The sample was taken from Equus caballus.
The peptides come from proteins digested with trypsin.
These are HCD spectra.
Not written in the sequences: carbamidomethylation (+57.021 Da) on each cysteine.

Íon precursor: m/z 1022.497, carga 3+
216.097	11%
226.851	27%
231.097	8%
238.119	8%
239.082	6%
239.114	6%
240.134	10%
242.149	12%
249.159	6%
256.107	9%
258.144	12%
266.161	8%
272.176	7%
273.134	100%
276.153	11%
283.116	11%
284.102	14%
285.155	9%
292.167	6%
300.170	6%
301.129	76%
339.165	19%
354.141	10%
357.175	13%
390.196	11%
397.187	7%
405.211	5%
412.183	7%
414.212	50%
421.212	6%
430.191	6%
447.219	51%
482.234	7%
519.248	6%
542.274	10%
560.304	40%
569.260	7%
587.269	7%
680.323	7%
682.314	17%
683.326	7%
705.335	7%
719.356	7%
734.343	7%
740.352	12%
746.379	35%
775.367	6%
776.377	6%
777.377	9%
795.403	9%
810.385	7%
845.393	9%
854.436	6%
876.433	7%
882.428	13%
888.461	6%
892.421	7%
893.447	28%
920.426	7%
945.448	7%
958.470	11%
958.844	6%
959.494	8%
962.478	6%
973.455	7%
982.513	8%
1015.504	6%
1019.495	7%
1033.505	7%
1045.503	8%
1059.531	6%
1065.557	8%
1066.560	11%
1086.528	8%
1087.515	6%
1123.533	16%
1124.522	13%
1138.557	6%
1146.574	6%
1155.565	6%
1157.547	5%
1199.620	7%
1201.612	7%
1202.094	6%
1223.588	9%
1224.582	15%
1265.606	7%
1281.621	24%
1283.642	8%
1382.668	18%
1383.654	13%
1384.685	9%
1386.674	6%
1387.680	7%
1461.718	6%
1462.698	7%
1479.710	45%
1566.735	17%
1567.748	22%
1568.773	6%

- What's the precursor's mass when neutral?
  3064.469 Da = 3 × (m/z − 1.00728).

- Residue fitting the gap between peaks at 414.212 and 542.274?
  Spacing 128.062 -> glutamine (Q), residue mass 128.059.

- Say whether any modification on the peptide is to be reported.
  No, none to report.

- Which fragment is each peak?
  - 276.153: y2
- 390.196: y3
- 447.219: y4
- 560.304: y5
- 746.379: y6
- 893.447: y7
- 1123.533: y9
- 1224.582: y10
- 1281.621: y11
- 1382.668: y12
- 1479.710: y13
- 740.352: y13^2+
- 1566.735: y14
- 301.129: b2
- 414.212: b3
- 542.274: b4
- 705.335: b5
- 962.478: b7
- 1019.495: b8
- 1223.588: b10
- 1386.674: b11
- 258.144: y2-H2O
- 430.191: y4-NH3
- 876.433: y7-NH3
- 683.326: y12-NH3^2+
- 1461.718: y13-H2O
- 1462.698: y13-NH3
- 775.367: y14-NH3^2+
- 283.116: b2-H2O
- 284.102: b2-NH3
- 397.187: b3-NH3
- 945.448: b7-NH3
- 1568.773: b13-H2O
- 273.134: a2
- 231.097: internal TE
- 242.149: internal IQ
- 272.176: internal WI-CO
- 285.155: internal LGN
- 292.167: internal YK
- 300.170: internal WI
- 357.175: internal PTGT
- 405.211: internal IQY
- 587.269: internal PTGTTE
- 1387.680: b11 iso1
- 1567.748: y14 iso1

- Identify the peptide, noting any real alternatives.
  #1 NWIQYKEGFGYLSPTGTTEFWLGNEK	very high, 99%

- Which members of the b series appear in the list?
  b2, b3, b4, b5, b7, b8, b10 and b11.